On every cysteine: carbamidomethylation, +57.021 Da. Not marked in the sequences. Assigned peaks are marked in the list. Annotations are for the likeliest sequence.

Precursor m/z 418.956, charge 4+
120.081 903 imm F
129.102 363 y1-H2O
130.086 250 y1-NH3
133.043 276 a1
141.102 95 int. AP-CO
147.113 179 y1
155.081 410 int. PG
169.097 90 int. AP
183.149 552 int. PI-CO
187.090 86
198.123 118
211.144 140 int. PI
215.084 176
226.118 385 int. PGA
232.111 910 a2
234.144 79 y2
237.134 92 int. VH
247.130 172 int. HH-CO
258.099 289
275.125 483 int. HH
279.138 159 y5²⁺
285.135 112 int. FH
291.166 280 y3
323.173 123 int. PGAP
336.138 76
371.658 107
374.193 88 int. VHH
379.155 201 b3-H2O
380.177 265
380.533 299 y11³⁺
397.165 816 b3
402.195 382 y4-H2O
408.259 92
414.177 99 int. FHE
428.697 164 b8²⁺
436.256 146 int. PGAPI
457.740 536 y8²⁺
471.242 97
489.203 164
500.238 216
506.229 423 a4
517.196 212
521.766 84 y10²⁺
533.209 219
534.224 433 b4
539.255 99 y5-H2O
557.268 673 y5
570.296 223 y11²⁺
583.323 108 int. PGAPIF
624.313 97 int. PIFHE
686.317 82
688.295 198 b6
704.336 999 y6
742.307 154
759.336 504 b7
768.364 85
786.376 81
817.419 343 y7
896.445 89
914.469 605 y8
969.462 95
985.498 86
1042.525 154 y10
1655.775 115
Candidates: {"CVHHPGAPIFHEGSK": "confident"}
PTMs: only the fixed ones; Bonds covered: 11 of 14; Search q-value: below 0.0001; Protein match: Diploid state maintenance protein chpA (SMACR_02818, A0A8S8ZYZ9); Protein positions: 150-164; Organism: Sordaria macrospora; Residues whose order the peaks leave open: C1-H3, H11-E12

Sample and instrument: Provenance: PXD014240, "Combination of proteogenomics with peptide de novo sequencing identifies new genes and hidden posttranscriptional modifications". Source organism: Sordaria macrospora. Sample conditions: strain: R19027 (wild type); genotype: wild type; genome: PRJNA391581; material: mycelium; time: 7 days; medium: BMM liquid medium; method: trypsin digestion, pH 8. The protein sample was treated with trypsin for digestion.